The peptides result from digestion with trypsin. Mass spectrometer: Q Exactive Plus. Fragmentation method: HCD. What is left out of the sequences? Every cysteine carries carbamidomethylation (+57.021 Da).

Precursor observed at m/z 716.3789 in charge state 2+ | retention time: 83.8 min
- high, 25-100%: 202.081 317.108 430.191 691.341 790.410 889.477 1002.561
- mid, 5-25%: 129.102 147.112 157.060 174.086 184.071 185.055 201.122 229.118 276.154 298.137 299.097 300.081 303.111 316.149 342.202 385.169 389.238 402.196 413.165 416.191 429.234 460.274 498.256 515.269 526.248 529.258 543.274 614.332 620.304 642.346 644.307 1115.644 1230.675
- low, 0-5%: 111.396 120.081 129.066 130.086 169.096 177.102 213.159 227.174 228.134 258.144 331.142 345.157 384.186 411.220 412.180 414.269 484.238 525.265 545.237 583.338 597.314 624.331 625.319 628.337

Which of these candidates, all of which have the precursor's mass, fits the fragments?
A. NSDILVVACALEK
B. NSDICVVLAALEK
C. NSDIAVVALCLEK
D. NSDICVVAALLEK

The answer is A.

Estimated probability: 99%
Fragment matches:
y1 +K	147.112
y2 +E	276.154
y3 +L	389.238
y4 +A	460.274
y5 +C	620.304
y6 +A	691.341
y7 +V	790.410
y8 +V	889.477
y9 +L	1002.561
y10 +I	1115.644
y11 +D	1230.675
b2 +NS	202.081
b3 +D	317.108
b4 +I	430.191
b5 +L	543.274
b6 +V	642.346
y1-H2O	129.102
y1-NH3	130.086
y2-H2O	258.144
b2-H2O	184.071
b2-NH3	185.055
b3-H2O	299.097
b3-NH3	300.081
b4-H2O	412.180
b4-NH3	413.165
b5-H2O	525.265
b5-NH3	526.248
b6-H2O	624.331
b6-NH3	625.319
a2	174.086
a4	402.196
DI-CO internal	201.122
LV internal	213.159
IL internal	227.174
DI internal	229.118
SDI-H2O internal	298.137
ACA internal	303.111
SDI internal	316.149
VAC internal	331.142
DIL internal	342.202
CAL internal	345.157
SDIL internal	429.234